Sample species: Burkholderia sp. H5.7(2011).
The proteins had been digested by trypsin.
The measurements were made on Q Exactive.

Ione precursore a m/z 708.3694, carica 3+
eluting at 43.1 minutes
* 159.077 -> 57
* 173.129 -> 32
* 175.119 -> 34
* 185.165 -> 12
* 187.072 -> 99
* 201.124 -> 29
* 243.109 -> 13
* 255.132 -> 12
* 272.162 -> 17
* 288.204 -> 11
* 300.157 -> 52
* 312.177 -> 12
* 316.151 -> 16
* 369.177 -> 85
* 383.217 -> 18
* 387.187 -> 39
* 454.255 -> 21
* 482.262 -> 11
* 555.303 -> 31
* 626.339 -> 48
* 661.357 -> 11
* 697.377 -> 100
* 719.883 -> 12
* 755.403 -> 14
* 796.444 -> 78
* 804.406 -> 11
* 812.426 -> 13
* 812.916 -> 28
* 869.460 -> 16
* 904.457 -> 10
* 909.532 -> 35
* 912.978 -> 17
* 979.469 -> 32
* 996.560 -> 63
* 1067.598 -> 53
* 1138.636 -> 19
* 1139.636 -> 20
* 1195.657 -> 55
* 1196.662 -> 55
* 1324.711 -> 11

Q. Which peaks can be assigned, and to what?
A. 697.377: y7, 187.072: b2, 369.177: b4-H2O, 796.444: y8, 996.560: y10, 159.077: a2, 1196.662: y13 isotope, 1195.657: y13, 1067.598: y11, 300.157: b3, 626.339: y6, 387.187: b4, 909.532: y9, 175.119: y1, 173.129: internal-LS-CO, 555.303: y5, 201.124: internal-LS, 454.255: y4, 1139.636: y12 isotope, 1138.636: y12, 383.217: y3, 272.162: a3, 316.151: internal-SID, 243.109: internal-NQ, 312.177: y2, 482.262: b5-H2O

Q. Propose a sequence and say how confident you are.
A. DALSIDANQGAASLVAATAAHR [secure, 99%]

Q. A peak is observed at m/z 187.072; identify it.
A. Peak at m/z 187.072, assigned b2: the first 2 residues (DA), charge 1+.

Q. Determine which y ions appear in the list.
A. y1, y2, y3, y4, y5, y6, y7, y8, y9, y10, y11, y12 and y13.

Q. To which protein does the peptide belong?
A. Heme biosynthesis protein HemY (WL29_03900, A0A125EAH8, Burkholderia ubonensis), residues 111 to 132 (shared; other genes: 4).

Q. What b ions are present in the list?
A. b2, b3 and b4.